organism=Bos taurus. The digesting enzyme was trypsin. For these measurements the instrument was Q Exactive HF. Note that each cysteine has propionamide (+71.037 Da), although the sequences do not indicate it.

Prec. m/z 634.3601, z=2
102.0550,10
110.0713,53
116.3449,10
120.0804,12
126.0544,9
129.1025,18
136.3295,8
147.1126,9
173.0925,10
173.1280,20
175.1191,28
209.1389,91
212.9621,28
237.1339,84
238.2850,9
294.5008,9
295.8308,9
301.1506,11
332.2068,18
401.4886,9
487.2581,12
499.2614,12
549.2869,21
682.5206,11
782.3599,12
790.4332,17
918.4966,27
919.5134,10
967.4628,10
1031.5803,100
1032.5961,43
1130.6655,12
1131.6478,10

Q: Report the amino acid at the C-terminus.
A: The residue is arginine (R).

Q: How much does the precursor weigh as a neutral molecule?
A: The expression (m/z − 1.00728) × 2 evaluates to 1266.706 Da.

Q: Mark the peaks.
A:
mz,ion
175.1191,y1+ +R
790.4332,y7+
918.4966,y8+ +Q
1031.5803,y9+ +I
1130.6655,y10+ +V
237.1339,b2+ +HV
332.2068,b3-H2O+
209.1389,a2+
110.0713,imm. H

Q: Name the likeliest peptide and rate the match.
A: HVIQSNTLTVR
Match probability: 0.99
Next best: none in contention

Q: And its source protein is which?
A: Platelet endothelial cell adhesion molecule (PECAM1, P51866), residues 582 to 592 (other genes whose proteins hold it: 1).

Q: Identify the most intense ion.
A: m/z 1031.5803 is due to y9+, that is, the last 9 residues (IQSNTLTVR), charge 1+.

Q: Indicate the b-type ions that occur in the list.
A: b2.